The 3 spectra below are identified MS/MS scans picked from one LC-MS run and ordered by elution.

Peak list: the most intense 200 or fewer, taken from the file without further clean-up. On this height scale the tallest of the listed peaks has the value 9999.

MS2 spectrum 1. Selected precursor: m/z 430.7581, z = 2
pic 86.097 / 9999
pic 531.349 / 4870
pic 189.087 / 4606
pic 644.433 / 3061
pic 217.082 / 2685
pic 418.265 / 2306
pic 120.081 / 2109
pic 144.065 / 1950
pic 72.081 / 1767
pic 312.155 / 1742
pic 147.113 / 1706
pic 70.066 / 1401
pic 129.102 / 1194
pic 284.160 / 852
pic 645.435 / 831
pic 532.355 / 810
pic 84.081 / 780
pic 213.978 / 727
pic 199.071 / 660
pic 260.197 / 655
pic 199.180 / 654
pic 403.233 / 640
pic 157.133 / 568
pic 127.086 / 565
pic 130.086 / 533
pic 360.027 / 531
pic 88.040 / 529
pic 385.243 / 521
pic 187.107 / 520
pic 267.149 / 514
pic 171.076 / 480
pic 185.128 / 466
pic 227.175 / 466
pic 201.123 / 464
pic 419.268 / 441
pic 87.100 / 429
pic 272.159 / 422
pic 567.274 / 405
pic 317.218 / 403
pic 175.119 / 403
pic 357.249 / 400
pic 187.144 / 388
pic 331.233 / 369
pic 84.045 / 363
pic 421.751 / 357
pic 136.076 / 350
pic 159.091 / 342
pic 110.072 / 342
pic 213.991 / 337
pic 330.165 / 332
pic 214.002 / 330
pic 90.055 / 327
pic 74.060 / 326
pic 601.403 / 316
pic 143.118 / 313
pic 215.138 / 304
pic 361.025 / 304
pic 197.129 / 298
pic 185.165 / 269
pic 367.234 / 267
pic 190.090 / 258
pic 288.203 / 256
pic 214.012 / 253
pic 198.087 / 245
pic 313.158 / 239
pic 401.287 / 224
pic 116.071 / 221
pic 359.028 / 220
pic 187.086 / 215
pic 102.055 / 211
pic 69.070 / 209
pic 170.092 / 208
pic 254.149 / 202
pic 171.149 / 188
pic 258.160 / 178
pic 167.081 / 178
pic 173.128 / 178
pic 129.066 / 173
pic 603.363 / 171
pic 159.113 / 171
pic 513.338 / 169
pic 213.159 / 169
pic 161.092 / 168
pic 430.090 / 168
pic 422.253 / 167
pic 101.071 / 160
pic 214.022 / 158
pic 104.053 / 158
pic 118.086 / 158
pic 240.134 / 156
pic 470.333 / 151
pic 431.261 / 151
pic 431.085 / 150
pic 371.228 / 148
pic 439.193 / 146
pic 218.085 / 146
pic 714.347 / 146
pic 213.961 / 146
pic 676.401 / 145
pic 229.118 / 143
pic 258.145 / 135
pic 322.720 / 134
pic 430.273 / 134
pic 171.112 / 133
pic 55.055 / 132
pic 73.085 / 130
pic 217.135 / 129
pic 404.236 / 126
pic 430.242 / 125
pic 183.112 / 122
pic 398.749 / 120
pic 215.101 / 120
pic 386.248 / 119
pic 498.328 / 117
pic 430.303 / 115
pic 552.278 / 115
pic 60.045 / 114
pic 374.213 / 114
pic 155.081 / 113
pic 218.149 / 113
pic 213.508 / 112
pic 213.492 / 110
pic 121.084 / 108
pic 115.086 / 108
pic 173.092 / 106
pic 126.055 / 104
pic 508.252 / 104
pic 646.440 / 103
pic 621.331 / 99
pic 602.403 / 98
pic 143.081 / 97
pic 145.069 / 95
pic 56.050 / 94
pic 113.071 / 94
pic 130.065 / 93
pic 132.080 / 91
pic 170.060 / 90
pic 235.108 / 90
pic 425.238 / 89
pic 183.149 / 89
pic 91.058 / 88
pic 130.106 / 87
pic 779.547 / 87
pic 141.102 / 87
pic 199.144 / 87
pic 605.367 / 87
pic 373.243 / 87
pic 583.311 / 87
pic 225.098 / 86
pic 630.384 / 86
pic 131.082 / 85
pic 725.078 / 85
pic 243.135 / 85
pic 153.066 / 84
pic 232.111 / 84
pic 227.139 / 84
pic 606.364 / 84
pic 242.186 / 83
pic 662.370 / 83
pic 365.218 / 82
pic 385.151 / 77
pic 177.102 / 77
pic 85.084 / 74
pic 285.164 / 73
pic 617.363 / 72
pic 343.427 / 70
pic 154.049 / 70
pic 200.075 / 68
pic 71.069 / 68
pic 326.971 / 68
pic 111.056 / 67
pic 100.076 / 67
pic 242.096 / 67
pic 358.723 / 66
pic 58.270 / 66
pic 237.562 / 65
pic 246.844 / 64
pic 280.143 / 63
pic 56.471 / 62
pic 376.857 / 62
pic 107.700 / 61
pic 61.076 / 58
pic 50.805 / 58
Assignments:
  147.113 y1 +K
  260.197 y2 +I
  331.233 y3 +A
  418.265 y4 +S
  531.349 y5 +L
  644.433 y6 +I
  322.720 y6^2
  373.243 y7^2 +T
  217.082 b2 +DT
  330.165 b3 +I
  129.102 y1-H2O
  130.086 y1-NH3
  242.186 y2-H2O
  201.123 y4-NH3^2
  513.338 y5-H2O
  199.071 b2-H2O
  312.155 b3-H2O
  425.238 b4-H2O
  583.311 b6-H2O
  88.040 a1
  189.087 a2
  421.751 parent-H2O^2
  157.133 int AI-CO
  185.128 int AI
  187.144 int TI-CO
  197.129 int TI-H2O
  199.180 int IL-CO
  215.138 int TI
  227.175 int IL
  254.149 int LSA-H2O
  272.159 int LSA
  385.243 int ILSA
  60.045 immonium S
  74.060 immonium T
  84.081 immonium K-NH3
  86.097 immonium L/I
  85.084 immonium K-NH3 13C
  87.100 immonium L/I 13C
  130.106 y1-H2O 13C
  190.090 a2 13C
  200.075 b2-H2O 13C
  218.085 b2 13C
  313.158 b3-H2O 13C
  386.248 int ILSA 13C
  419.268 y4 13C
  422.253 parent-H2O^2 13C
  532.355 y5 13C
  645.435 y6 13C
  646.440 y6 13C2
First choice: DTILSAIK
Posterior probability: 99%
Also possible: -
Molecular formula: C38H69N9O13; Theoretical neutral mass: 859.5015 Da; Backbone bonds with an ion: 7 of 7; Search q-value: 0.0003

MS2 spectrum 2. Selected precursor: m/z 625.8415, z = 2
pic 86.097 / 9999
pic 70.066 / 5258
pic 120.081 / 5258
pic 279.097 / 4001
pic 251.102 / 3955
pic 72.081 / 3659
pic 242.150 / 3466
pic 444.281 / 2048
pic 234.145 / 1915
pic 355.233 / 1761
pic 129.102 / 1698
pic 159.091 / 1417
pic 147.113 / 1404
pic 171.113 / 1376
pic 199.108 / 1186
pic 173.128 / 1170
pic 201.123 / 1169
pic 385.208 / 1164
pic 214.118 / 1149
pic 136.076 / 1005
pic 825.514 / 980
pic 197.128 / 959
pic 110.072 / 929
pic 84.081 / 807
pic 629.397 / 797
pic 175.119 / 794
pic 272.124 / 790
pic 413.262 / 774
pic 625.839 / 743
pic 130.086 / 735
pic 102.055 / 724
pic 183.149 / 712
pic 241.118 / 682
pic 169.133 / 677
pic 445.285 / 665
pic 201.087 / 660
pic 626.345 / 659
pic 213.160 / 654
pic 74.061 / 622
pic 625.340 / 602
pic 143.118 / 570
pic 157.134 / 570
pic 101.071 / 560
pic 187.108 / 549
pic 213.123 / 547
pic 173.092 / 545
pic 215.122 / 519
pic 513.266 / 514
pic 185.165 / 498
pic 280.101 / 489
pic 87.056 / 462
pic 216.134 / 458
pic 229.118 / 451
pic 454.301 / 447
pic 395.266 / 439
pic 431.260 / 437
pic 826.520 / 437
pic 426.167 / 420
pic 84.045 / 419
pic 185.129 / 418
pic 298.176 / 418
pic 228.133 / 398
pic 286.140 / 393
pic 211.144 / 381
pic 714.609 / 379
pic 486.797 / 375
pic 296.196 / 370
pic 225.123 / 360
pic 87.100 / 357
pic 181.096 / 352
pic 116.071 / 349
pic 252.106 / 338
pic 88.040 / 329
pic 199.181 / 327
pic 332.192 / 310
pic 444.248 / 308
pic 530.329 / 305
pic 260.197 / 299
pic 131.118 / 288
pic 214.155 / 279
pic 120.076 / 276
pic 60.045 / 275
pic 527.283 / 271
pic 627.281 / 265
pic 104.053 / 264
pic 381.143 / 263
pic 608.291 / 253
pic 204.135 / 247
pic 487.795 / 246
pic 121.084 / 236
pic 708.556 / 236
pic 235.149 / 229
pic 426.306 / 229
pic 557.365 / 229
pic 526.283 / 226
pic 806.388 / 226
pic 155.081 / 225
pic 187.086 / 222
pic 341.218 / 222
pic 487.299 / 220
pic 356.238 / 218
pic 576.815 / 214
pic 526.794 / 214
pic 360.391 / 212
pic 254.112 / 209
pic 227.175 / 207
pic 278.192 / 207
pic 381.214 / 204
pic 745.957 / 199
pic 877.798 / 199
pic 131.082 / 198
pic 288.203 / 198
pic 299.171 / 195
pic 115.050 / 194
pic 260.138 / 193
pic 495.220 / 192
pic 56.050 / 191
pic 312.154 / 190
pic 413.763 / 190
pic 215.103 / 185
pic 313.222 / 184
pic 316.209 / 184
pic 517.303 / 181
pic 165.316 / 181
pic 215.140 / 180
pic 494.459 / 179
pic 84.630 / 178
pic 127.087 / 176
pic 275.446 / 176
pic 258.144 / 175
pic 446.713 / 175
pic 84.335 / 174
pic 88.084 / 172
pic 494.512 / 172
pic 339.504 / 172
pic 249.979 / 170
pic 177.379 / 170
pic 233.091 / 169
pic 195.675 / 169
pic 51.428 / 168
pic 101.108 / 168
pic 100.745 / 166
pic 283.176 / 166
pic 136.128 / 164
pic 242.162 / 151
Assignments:
  147.113 y1 +K
  332.192 y3 +AN
  431.260 y4 +V
  530.329 y5 +V
  629.397 y6 +V
  825.514 y8 +PV
  413.262 y8^2
  486.797 y9^2 +F
  279.097 b2 +DY
  426.167 b3 +F
  129.102 y1-H2O
  130.086 y1-NH3
  88.040 a1
  251.102 a2
  625.839 parent^2
  296.196 int PVV
  395.266 int PVVV
  70.066 immonium P
  72.081 immonium V
  84.081 immonium K-NH3
  87.056 immonium N
  101.108 immonium K
  120.081 immonium F
  136.076 immonium Y
  121.084 immonium F 13C
  252.106 a2 13C
  280.101 b2 13C
  413.763 y8^2 13C
  487.299 y9^2 13C
  626.345 parent^2 13C
  826.520 y8 13C
First choice: DYFPVVVVANK
Posterior probability: 99%
Also possible: -
Molecular formula: C60H91N13O16; Theoretical neutral mass: 1249.6707 Da; Backbone bonds with an ion: 7 of 10; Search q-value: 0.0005

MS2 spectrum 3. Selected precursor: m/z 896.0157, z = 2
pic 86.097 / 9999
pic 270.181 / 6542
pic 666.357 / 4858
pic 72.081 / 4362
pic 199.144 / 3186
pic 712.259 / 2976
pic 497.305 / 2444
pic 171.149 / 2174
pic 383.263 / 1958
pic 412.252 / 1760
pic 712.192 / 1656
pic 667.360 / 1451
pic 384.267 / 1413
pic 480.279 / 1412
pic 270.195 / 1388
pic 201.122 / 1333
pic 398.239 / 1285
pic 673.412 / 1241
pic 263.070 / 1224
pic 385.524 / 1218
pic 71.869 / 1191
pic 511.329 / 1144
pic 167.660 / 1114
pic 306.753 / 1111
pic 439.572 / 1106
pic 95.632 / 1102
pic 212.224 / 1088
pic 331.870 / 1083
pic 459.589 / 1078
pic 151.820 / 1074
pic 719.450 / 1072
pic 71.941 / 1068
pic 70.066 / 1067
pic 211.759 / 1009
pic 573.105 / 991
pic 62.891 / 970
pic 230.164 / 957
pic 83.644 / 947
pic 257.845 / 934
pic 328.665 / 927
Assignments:
  666.357 y5
  199.144 b2 +VV
  270.181 b3 +A
  383.263 b4 +L
  497.305 b5 +N
  480.279 b5-NH3
  171.149 a2
  201.122 int LS
  398.239 int VALN
  412.252 int ALNL
  70.066 immonium P
  72.081 immonium V
  86.097 immonium L/I
  667.360 y5 13C
First choice: VVALNLSAPFIPQFFK
Posterior probability: 90%
Also possible: -
Molecular formula: C89H135N19O20; Theoretical neutral mass: 1790.0131 Da; Backbone bonds with an ion: 5 of 15; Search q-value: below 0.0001

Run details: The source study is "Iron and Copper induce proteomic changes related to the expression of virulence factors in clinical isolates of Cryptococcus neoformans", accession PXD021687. Source organism: Cryptococcus neoformans VNI. The study asks how combined iron and copper exposure changes the cytoplasmic proteome of two clinical isolates of Cryptococcus neoformans var. grubii VNI with high and low pathogenicity. Each isolate was grown in minimal medium with or without 50 µM iron plus 500 µM copper, in four biological replicates, and the conditions were compared by label-free quantitative proteomics. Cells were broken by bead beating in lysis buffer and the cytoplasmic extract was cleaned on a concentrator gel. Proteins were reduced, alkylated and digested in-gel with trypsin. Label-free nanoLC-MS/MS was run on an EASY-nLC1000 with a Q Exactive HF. Recorded for this sample: strain: clinical isolate 2807 (VNI); material: cytoplasmic protein extract of yeast cells; medium: minimal medium. Digested with trypsin. Run on Q Exactive HF.